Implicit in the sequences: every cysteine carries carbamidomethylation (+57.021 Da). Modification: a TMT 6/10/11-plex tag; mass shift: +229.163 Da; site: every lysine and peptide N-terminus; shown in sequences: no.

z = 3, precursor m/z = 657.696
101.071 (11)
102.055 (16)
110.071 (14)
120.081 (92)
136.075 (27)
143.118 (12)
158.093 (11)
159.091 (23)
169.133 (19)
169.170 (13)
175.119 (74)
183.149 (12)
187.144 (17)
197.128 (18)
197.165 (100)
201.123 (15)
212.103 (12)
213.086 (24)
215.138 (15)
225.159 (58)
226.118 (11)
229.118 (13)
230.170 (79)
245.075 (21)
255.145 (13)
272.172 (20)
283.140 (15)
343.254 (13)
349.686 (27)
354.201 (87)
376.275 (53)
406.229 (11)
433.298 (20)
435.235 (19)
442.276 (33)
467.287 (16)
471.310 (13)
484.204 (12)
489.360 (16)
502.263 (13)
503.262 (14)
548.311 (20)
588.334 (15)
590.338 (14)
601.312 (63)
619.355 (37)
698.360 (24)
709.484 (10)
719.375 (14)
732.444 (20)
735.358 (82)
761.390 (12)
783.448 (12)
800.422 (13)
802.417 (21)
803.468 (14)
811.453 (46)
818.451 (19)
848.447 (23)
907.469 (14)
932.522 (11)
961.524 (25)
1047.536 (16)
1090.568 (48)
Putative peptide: QGADPLLDEAIALYPR [99%]
Theoretical neutral mass: 1970.0676 Da; Cleavages seen: 12 of 15
Matched peaks: 175.119 y1 | 272.172 y2 | 435.235 y3 | 548.311 y4 | 619.355 y5 | 732.444 y6 | 803.468 y7 | 932.522 y8 | 1047.536 y9 | 601.312 b4 | 698.360 b5 | 811.453 b6 | 158.093 y1-NH3 | 255.145 y2-NH3 | 101.071 immonium Q | 102.055 immonium E | 136.075 immonium Y | 230.170 whole tag

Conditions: Species sampled: Qipengyuania flava. Sample details: strain: 21-3; genome: CP032228; material: cells; genotype: wild type; medium: 2216E marine broth in artificial seawater. Digestion was done with trypsin. Instrument = Q Exactive Plus; fragmentation = HCD.